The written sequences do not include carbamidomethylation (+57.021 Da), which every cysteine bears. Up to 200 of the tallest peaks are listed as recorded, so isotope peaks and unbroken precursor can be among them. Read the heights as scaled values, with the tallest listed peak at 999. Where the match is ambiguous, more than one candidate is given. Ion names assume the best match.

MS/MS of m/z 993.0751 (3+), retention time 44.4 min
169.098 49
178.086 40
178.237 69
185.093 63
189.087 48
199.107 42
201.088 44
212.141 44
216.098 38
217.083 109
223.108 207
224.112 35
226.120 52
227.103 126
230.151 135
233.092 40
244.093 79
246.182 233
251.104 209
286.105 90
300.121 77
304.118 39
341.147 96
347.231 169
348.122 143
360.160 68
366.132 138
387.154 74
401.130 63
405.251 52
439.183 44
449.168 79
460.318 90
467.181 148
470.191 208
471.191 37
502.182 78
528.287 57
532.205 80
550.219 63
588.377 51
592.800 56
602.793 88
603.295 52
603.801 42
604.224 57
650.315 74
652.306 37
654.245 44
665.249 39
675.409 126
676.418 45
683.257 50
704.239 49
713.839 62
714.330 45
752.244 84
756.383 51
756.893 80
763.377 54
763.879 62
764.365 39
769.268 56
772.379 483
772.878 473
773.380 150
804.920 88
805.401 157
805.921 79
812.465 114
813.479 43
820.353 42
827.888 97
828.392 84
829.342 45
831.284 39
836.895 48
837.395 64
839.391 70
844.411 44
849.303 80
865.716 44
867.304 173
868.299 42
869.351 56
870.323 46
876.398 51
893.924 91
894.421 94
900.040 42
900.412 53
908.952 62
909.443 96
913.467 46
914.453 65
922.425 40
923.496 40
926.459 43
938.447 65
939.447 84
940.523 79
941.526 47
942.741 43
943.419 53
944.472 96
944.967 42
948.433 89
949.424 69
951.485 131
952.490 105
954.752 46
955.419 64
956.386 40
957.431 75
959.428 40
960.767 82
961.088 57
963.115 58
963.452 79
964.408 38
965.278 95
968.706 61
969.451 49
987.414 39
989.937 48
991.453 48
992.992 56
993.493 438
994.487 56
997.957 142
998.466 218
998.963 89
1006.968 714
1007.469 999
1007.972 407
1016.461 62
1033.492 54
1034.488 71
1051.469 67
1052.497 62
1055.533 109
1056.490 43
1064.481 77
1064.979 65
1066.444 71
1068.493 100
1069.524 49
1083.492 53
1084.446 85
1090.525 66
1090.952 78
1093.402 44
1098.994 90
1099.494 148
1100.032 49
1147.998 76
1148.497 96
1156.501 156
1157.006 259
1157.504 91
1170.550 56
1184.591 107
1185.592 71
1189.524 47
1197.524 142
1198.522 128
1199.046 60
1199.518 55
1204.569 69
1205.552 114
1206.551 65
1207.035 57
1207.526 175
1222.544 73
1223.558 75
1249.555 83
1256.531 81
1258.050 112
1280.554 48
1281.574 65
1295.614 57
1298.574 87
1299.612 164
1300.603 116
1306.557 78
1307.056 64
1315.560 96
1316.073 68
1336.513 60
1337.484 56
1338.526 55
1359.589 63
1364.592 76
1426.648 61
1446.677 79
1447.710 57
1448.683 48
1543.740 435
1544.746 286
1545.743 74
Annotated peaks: y2 246.18; y3 347.23; y4 460.32; y5 588.38; y6 675.41; y7 812.47; y8 940.52; y9 1055.53; y9 2+ 528.29; y10 1184.59; y10 2+ 592.80; y11 1299.61; y11 2+ 650.32; y12 1446.68; y13 1543.74; y13 2+ 772.38; y14 2+ 836.90; y15 2+ 893.92; y17 2+ 1006.97; y18 2+ 1064.48; y19 2+ 1148.00; y22 2+ 1306.56; b2 251.10; b3 366.13; b4 467.18; b6 683.26; b8 965.28; y8-NH3 923.50; y13-H2O 2+ 763.38; y14-H2O 2+ 827.89; y16-H2O 2+ 949.42; y17-H2O 2+ 997.96; y17-NH3 2+ 998.47; y19-H3PO4 2+ 1098.99; y20-H3PO4 2+ 1156.50; y21-H3PO4 2+ 1207.04; b2-H2O 233.09; b3-H2O 348.12; b4-H2O 449.17; b5-H2O 550.22; b6-H2O 665.25; b8-H3PO4 867.30; b10-H3PO4 1093.40; a2 223.11; a4 439.18; precursor-NH3 3+ 987.41; int(DT-CO) 189.09; int(PE-CO) 199.11; int(TK-H2O) 212.14; int(SQ) 216.10; int(DT) 217.08; int(PE) 227.10; int(TK) 230.15; int(EN) 244.09; int(SDT-H2O) 286.11; int(SDT) 304.12; int(PEN) 341.15; int(PFD) 360.16; int(PENE) 470.19; int(PFDED) 604.22; a2 M+1 224.11; int(PENE) M+1 471.19; y6 M+1 676.42; y13-H2O 2+ M+1 763.88; y13 2+ M+1 772.88; y13 2+ M+2 773.38; y14-H2O 2+ M+1 828.39; y14 2+ M+1 837.40; b8-H3PO4 M+1 868.30; y15 2+ M+1 894.42; y8 M+1 941.53; y17-NH3 2+ M+1 998.96; y17 2+ M+1 1007.47; y17 2+ M+2 1007.97; y18 2+ M+1 1064.98; y19-H3PO4 2+ M+1 1099.49; y19 2+ M+1 1148.50; y20-H3PO4 2+ M+1 1157.01; y20-H3PO4 2+ M+2 1157.50; y10 M+1 1185.59; y22 2+ M+1 1307.06; y13 M+1 1544.75; y13 M+2 1545.74
Candidate peptides:
  YSDTTDS(+79.97)DPENEPFDEDQHSQITKV - high
Mass error: +7.1 ppm | Backbone bonds with an ion: 20 of 24 | Protein: Phosphatidylinositol 3,4,5-trisphosphate 3-phosphatase and dual-specificity protein phosphatase PTEN (Pten, O08586) | Location: 379-403 | Organism: Mus musculus | Neutral mass: 2976.203 Da | Residues the ladder does not order: Y1-S2, T5-D6, P9-E10, K24-V25

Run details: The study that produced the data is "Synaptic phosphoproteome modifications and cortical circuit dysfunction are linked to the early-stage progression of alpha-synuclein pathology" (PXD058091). This sample is of Mus musculus origin. The sample: strain: C57; material: sensorimotor cortex homogenate; treatment: alpha-synuclein preformed fibrils; time: 3 months post-injection; extract: phosphopeptide enrichment (PolyMAC). Enzyme: trypsin. Instrument used: Orbitrap Fusion Lumos. Fragmentation used: HCD.